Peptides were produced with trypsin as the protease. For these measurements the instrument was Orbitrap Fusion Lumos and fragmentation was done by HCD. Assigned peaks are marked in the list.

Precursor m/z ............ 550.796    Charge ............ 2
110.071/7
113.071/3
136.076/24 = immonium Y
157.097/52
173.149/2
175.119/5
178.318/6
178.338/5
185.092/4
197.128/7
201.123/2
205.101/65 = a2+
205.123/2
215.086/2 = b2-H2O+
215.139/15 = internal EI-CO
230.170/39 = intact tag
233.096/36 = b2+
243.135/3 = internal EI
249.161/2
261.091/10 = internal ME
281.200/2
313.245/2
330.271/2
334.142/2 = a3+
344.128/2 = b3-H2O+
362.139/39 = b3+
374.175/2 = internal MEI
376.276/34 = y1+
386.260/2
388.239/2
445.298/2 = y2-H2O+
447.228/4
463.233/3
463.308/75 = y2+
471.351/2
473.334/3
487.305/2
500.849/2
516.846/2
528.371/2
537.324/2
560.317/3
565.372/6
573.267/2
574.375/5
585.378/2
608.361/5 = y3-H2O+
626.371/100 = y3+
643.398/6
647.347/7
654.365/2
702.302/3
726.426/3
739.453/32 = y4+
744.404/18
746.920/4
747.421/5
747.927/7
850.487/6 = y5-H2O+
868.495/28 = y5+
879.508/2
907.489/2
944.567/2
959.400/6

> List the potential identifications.
TMEIYSK[TMT6plex]
Confidence in the match: 99%
Close rivals: none

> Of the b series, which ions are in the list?
b2 and b3.